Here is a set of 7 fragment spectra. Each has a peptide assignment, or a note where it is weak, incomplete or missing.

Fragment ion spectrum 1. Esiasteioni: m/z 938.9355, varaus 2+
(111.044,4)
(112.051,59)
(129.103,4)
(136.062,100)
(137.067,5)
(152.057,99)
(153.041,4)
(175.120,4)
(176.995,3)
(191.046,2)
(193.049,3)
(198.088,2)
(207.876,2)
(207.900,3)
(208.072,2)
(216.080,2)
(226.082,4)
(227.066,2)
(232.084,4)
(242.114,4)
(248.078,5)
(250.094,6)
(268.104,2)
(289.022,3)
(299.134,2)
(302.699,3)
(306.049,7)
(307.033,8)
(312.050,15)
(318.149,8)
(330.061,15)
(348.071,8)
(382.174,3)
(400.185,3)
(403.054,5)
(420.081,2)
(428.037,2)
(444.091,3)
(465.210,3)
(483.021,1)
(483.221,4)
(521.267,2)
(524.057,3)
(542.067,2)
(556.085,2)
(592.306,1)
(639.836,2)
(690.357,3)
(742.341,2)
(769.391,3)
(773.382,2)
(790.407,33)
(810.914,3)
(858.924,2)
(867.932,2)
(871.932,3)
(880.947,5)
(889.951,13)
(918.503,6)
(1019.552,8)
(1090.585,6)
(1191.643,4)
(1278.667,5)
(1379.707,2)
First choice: SAT[+79.9663]GTTSTATKPTASSATR (toss-up); alternatively S[+79.9663]ATGTTSTATKPTASSATR (long shot); alternatively SATGT[+79.9663]TSTATKPTASSATR (long shot)
Annotation (first sequence):
(111.044,4) <none>
(112.051,59) <none>
(129.103,4) <none>
(136.062,100) <none>
(137.067,5) <none>
(152.057,99) <none>
(153.041,4) <none>
(175.120,4) <y1>
(176.995,3) <none>
(191.046,2) <none>
(193.049,3) <none>
(198.088,2) <none>
(207.876,2) <none>
(207.900,3) <none>
(208.072,2) <none>
(216.080,2) <none>
(226.082,4) <none>
(227.066,2) <none>
(232.084,4) <none>
(242.114,4) <b3-H3PO4>
(248.078,5) <none>
(250.094,6) <none>
(268.104,2) <none>
(289.022,3) <none>
(299.134,2) <b4-H3PO4>
(302.699,3) <none>
(306.049,7) <none>
(307.033,8) <none>
(312.050,15) <none>
(318.149,8) <none>
(330.061,15) <none>
(348.071,8) <none>
(382.174,3) <none>
(400.185,3) <b5-H3PO4>
(403.054,5) <none>
(420.081,2) <none>
(428.037,2) <none>
(444.091,3) <none>
(465.210,3) <none>
(483.021,1) <none>
(483.221,4) <none>
(521.267,2) <y5>
(524.057,3) <none>
(542.067,2) <none>
(556.085,2) <none>
(592.306,1) <y6>
(639.836,2) <y13^2>
(690.357,3) <y14^2>
(742.341,2) <none>
(769.391,3) <y16^2>
(773.382,2) <y8-NH3>
(790.407,33) <y8>
(810.914,3) <y17-H3PO4^2>
(858.924,2) <none>
(867.932,2) <none>
(871.932,3) <none>
(880.947,5) <none>
(889.951,13) <precursor-H3PO4^2>
(918.503,6) <y9>
(1019.552,8) <y10>
(1090.585,6) <y11>
(1191.643,4) <y12>
(1278.667,5) <y13>
(1379.707,2) <y14>

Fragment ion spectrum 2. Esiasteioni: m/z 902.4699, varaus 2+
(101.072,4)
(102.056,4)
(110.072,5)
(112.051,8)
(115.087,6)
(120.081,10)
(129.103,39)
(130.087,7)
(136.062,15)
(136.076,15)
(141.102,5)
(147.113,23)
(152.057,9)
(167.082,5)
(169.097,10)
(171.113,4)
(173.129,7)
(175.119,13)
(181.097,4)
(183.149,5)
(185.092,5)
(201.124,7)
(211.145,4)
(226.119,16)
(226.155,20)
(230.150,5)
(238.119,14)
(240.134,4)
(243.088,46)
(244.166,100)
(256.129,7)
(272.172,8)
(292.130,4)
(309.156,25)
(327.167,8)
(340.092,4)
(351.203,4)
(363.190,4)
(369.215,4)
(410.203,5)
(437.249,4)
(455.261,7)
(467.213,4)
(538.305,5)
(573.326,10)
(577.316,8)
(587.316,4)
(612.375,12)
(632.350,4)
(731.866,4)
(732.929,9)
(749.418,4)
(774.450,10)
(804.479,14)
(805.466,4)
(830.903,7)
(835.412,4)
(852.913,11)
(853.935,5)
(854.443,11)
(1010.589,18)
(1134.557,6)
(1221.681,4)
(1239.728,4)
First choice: AST[+79.9663]PQTKPSTLPASIPK (very likely)
Annotation:
(101.072,4) <Imm-Q>
(102.056,4) <none>
(110.072,5) <none>
(112.051,8) <none>
(115.087,6) <none>
(120.081,10) <none>
(129.103,39) <y1-H2O>
(130.087,7) <y1-NH3>
(136.062,15) <none>
(136.076,15) <none>
(141.102,5) <none>
(147.113,23) <y1>
(152.057,9) <none>
(167.082,5) <none>
(169.097,10) <none>
(171.113,4) <none>
(173.129,7) <none>
(175.119,13) <none>
(181.097,4) <none>
(183.149,5) <none>
(185.092,5) <none>
(201.124,7) <none>
(211.145,4) <none>
(226.119,16) <none>
(226.155,20) <y2-H2O>
(230.150,5) <none>
(238.119,14) <int PAS-H2O>
(240.134,4) <none>
(243.088,46) <none>
(244.166,100) <y2>
(256.129,7) <int PAS>
(272.172,8) <none>
(292.130,4) <none>
(309.156,25) <int PQT-H2O>
(327.167,8) <int PQT>
(340.092,4) <b3>
(351.203,4) <none>
(363.190,4) <none>
(369.215,4) <int LPAS>
(410.203,5) <none>
(437.249,4) <none>
(455.261,7) <int PQTK>
(467.213,4) <none>
(538.305,5) <none>
(573.326,10) <none>
(577.316,8) <none>
(587.316,4) <none>
(612.375,12) <y6>
(632.350,4) <none>
(731.866,4) <none>
(732.929,9) <y14^2>
(749.418,4) <none>
(774.450,10) <y15-H3PO4^2>
(804.479,14) <none>
(805.466,4) <none>
(830.903,7) <none>
(835.412,4) <none>
(852.913,11) <none>
(853.935,5) <none>
(854.443,11) <none>
(1010.589,18) <y10>
(1134.557,6) <none>
(1221.681,4) <none>
(1239.728,4) <y12>

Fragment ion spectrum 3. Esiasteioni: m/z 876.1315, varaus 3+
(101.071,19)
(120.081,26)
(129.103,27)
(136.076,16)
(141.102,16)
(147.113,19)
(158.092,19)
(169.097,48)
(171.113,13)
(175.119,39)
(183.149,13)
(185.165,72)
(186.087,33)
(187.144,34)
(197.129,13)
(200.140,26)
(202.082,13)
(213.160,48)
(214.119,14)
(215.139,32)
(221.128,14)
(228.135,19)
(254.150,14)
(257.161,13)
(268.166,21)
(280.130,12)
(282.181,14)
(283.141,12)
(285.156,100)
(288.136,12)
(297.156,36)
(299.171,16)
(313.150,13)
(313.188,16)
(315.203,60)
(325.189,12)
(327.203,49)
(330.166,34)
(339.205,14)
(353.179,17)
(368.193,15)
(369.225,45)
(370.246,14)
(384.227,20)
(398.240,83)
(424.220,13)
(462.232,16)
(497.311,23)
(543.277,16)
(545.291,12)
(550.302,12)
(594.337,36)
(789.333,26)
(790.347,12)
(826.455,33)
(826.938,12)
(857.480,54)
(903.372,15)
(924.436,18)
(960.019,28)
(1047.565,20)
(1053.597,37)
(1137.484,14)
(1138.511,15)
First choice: IVNAVLPAVGGSVTNT[+79.9663]PVPSKTEPAK (toss-up); alternatively IVNAVLPAVGGSVT[+79.9663]NTPVPSKTEPAK (long shot); alternatively IVNAVLPAVGGS[+79.9663]VTNTPVPSKTEPAK (long shot)
Annotation (first sequence):
(101.071,19) <none>
(120.081,26) <none>
(129.103,27) <y1-H2O>
(136.076,16) <none>
(141.102,16) <none>
(147.113,19) <y1>
(158.092,19) <none>
(169.097,48) <none>
(171.113,13) <none>
(175.119,39) <none>
(183.149,13) <none>
(185.165,72) <a2>
(186.087,33) <none>
(187.144,34) <none>
(197.129,13) <none>
(200.140,26) <y2-H2O>
(202.082,13) <int GGS>
(213.160,48) <b2>
(214.119,14) <int VGG>
(215.139,32) <none>
(221.128,14) <none>
(228.135,19) <int AVG>
(254.150,14) <none>
(257.161,13) <none>
(268.166,21) <int PAV>
(280.130,12) <none>
(282.181,14) <int LPA>
(283.141,12) <none>
(285.156,100) <int VNA>
(288.136,12) <none>
(297.156,36) <none>
(299.171,16) <none>
(313.150,13) <none>
(313.188,16) <int PSK>
(315.203,60) <y3>
(325.189,12) <int PAVG>
(327.203,49) <b3>
(330.166,34) <none>
(339.205,14) <none>
(353.179,17) <none>
(368.193,15) <none>
(369.225,45) <none>
(370.246,14) <a4>
(384.227,20) <int VNAV>
(398.240,83) <b4>
(424.220,13) <none>
(462.232,16) <none>
(497.311,23) <b5>
(543.277,16) <int PSKTE>
(545.291,12) <y5>
(550.302,12) <none>
(594.337,36) <none>
(789.333,26) <none>
(790.347,12) <none>
(826.455,33) <none>
(826.938,12) <none>
(857.480,54) <y8>
(903.372,15) <none>
(924.436,18) <none>
(960.019,28) <y20-H3PO4^2>
(1047.565,20) <none>
(1053.597,37) <y10>
(1137.484,14) <none>
(1138.511,15) <none>

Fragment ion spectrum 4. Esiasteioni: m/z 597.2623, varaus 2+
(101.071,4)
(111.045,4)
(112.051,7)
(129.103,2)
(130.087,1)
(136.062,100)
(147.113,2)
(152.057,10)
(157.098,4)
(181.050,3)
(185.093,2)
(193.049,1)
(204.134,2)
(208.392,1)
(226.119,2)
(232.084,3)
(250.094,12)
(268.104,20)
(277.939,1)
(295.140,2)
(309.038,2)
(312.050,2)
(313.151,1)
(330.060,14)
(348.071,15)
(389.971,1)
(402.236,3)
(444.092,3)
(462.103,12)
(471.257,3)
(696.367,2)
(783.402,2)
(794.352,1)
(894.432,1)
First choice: SPQSPQS[+79.9663]PTGK (very likely)
Annotation:
(101.071,4) <Imm-Q>
(111.045,4) <none>
(112.051,7) <none>
(129.103,2) <y1-H2O>
(130.087,1) <y1-NH3>
(136.062,100) <none>
(147.113,2) <y1>
(152.057,10) <none>
(157.098,4) <a2>
(181.050,3) <none>
(185.093,2) <b2>
(193.049,1) <none>
(204.134,2) <y2>
(208.392,1) <none>
(226.119,2) <none>
(232.084,3) <none>
(250.094,12) <none>
(268.104,20) <none>
(277.939,1) <none>
(295.140,2) <b3-H2O>
(309.038,2) <none>
(312.050,2) <none>
(313.151,1) <b3>
(330.060,14) <none>
(348.071,15) <none>
(389.971,1) <none>
(402.236,3) <y4>
(444.092,3) <none>
(462.103,12) <none>
(471.257,3) <y5-H3PO4>
(696.367,2) <y7-H3PO4>
(783.402,2) <y8-H3PO4>
(794.352,1) <y7>
(894.432,1) <none>

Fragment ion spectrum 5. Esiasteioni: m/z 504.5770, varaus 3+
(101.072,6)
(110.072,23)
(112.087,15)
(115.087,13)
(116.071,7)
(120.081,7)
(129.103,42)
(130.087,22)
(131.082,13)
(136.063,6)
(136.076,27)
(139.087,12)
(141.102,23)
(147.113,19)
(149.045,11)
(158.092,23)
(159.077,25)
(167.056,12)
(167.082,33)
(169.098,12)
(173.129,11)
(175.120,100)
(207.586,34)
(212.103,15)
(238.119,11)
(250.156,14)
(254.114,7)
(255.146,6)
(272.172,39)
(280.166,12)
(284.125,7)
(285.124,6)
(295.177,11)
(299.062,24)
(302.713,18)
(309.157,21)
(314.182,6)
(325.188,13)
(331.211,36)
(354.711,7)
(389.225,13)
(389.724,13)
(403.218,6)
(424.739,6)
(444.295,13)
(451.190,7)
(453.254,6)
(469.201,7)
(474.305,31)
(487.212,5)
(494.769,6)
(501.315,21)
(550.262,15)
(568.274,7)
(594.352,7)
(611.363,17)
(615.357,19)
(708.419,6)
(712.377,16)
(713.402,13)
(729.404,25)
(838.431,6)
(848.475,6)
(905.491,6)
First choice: TTSNT[+79.9663]VVNNGLGVR (long shot); alternatively TTS[+79.9663]NTVVNNGLGVR (long shot); alternatively T[+79.9663]TSNTVVNNGLGVR (long shot); alternatively TT[+79.9663]SNTVVNNGLGVR (long shot)
Annotation (first sequence):
(101.072,6) <none>
(110.072,23) <none>
(112.087,15) <Imm-R-NH3>
(115.087,13) <none>
(116.071,7) <none>
(120.081,7) <none>
(129.103,42) <none>
(130.087,22) <none>
(131.082,13) <none>
(136.063,6) <none>
(136.076,27) <none>
(139.087,12) <none>
(141.102,23) <none>
(147.113,19) <none>
(149.045,11) <none>
(158.092,23) <y1-NH3>
(159.077,25) <none>
(167.056,12) <none>
(167.082,33) <none>
(169.098,12) <none>
(173.129,11) <none>
(175.120,100) <y1>
(207.586,34) <none>
(212.103,15) <none>
(238.119,11) <none>
(250.156,14) <none>
(254.114,7) <none>
(255.146,6) <none>
(272.172,39) <none>
(280.166,12) <none>
(284.125,7) <none>
(285.124,6) <none>
(295.177,11) <none>
(299.062,24) <none>
(302.713,18) <none>
(309.157,21) <none>
(314.182,6) <y3-NH3>
(325.188,13) <none>
(331.211,36) <y3>
(354.711,7) <none>
(389.225,13) <none>
(389.724,13) <none>
(403.218,6) <none>
(424.739,6) <none>
(444.295,13) <y4>
(451.190,7) <none>
(453.254,6) <none>
(469.201,7) <none>
(474.305,31) <none>
(487.212,5) <b5-H3PO4>
(494.769,6) <none>
(501.315,21) <y5>
(550.262,15) <none>
(568.274,7) <none>
(594.352,7) <none>
(611.363,17) <none>
(615.357,19) <y6>
(708.419,6) <none>
(712.377,16) <y7-NH3>
(713.402,13) <none>
(729.404,25) <y7>
(838.431,6) <none>
(848.475,6) <none>
(905.491,6) <none>

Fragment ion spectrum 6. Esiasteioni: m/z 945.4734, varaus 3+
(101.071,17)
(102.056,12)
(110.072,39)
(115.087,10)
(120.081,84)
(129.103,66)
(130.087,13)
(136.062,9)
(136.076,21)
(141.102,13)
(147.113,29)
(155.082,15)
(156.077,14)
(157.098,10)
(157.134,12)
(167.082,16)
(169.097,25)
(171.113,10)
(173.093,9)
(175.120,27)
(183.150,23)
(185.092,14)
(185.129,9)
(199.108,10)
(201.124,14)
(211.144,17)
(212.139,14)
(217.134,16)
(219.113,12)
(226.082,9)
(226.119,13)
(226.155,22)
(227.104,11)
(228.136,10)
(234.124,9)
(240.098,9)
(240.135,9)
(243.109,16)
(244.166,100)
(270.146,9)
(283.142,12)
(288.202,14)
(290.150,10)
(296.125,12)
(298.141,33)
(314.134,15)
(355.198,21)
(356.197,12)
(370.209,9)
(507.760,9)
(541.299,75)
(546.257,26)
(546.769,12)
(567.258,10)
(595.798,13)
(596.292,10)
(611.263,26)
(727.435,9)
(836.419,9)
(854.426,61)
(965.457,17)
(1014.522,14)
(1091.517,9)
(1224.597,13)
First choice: S[+79.9663]ATKVLEQATVFAALNQQPSEPAEPK (likely); alternatively SAT[+79.9663]KVLEQATVFAALNQQPSEPAEPK (long shot)
Annotation (first sequence):
(101.071,17) <Imm-Q>
(102.056,12) <Imm-E>
(110.072,39) <none>
(115.087,10) <none>
(120.081,84) <Imm-F>
(129.103,66) <y1-H2O>
(130.087,13) <y1-NH3>
(136.062,9) <none>
(136.076,21) <none>
(141.102,13) <int PA-CO>
(147.113,29) <y1>
(155.082,15) <int AT-H2O>
(156.077,14) <none>
(157.098,10) <int PS-CO>
(157.134,12) <int AL-CO>
(167.082,16) <int PS-H2O>
(169.097,25) <int PA>
(171.113,10) <none>
(173.093,9) <int AT>
(175.120,27) <none>
(183.150,23) <none>
(185.092,14) <int PS>
(185.129,9) <int AL>
(199.108,10) <int EP-CO>
(201.124,14) <int TV>
(211.144,17) <none>
(212.139,14) <none>
(217.134,16) <none>
(219.113,12) <int FA>
(226.082,9) <b4-NH3^2>
(226.119,13) <int QP>
(226.155,22) <y2-H2O>
(227.104,11) <int EP>
(228.136,10) <int LN>
(234.124,9) <none>
(240.098,9) <none>
(240.135,9) <none>
(243.109,16) <int NQ>
(244.166,100) <y2>
(270.146,9) <none>
(283.142,12) <none>
(288.202,14) <none>
(290.150,10) <int FAA>
(296.125,12) <int PSE-H2O>
(298.141,33) <int EPA>
(314.134,15) <int PSE>
(355.198,21) <y3-H2O>
(356.197,12) <none>
(370.209,9) <b4-H3PO4>
(507.760,9) <none>
(541.299,75) <y5>
(546.257,26) <b10-H2O^2>
(546.769,12) <y10-H2O^2>
(567.258,10) <b5>
(595.798,13) <b11-H2O^2>
(596.292,10) <b11-NH3^2>
(611.263,26) <none>
(727.435,9) <none>
(836.419,9) <y8-H2O>
(854.426,61) <y8>
(965.457,17) <y9-NH3>
(1014.522,14) <none>
(1091.517,9) <b10-H2O>
(1224.597,13) <y11>

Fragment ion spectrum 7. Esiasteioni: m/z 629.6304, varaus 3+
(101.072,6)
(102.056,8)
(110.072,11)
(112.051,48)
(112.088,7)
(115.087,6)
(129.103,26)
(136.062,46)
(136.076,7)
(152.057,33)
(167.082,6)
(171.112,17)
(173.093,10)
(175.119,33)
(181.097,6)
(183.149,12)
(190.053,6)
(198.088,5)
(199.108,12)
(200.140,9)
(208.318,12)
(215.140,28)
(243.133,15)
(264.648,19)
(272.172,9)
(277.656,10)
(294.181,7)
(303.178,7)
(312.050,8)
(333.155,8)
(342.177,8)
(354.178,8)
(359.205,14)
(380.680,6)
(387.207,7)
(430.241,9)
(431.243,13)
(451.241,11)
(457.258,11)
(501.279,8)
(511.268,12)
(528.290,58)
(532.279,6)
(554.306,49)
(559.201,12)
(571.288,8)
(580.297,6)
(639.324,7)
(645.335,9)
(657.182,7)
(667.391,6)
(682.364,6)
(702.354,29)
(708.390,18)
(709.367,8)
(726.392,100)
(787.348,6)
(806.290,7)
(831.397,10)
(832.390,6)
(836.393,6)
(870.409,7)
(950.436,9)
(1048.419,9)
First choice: IESTHS[+79.9663]AQNLPTPGAQR (toss-up); alternatively IES[+79.9663]THSAQNLPTPGAQR (long shot); alternatively IEST[+79.9663]HSAQNLPTPGAQR (long shot)
Annotation (first sequence):
(101.072,6) <Imm-Q>
(102.056,8) <Imm-E>
(110.072,11) <Imm-H>
(112.051,48) <none>
(112.088,7) <Imm-R-NH3>
(115.087,6) <none>
(129.103,26) <none>
(136.062,46) <none>
(136.076,7) <none>
(152.057,33) <none>
(167.082,6) <none>
(171.112,17) <none>
(173.093,10) <none>
(175.119,33) <y1>
(181.097,6) <none>
(183.149,12) <none>
(190.053,6) <none>
(198.088,5) <none>
(199.108,12) <none>
(200.140,9) <none>
(208.318,12) <none>
(215.140,28) <a2>
(243.133,15) <b2>
(264.648,19) <y5^2>
(272.172,9) <none>
(277.656,10) <none>
(294.181,7) <none>
(303.178,7) <y2>
(312.050,8) <none>
(333.155,8) <none>
(342.177,8) <none>
(354.178,8) <int PGAQ>
(359.205,14) <none>
(380.680,6) <none>
(387.207,7) <none>
(430.241,9) <none>
(431.243,13) <y4>
(451.241,11) <none>
(457.258,11) <none>
(501.279,8) <none>
(511.268,12) <y5-NH3>
(528.290,58) <y5>
(532.279,6) <y10-H2O^2>
(554.306,49) <none>
(559.201,12) <none>
(571.288,8) <none>
(580.297,6) <none>
(639.324,7) <none>
(645.335,9) <none>
(657.182,7) <none>
(667.391,6) <none>
(682.364,6) <none>
(702.354,29) <none>
(708.390,18) <none>
(709.367,8) <y7-NH3>
(726.392,100) <y7>
(787.348,6) <none>
(806.290,7) <none>
(831.397,10) <none>
(832.390,6) <none>
(836.393,6) <b8-H3PO4>
(870.409,7) <none>
(950.436,9) <b9-H3PO4>
(1048.419,9) <b9>

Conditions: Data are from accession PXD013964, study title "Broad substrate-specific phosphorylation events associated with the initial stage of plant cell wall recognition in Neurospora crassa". The analysed material came from Neurospora crassa. Digest: trypsin. MS instrument: Q Exactive.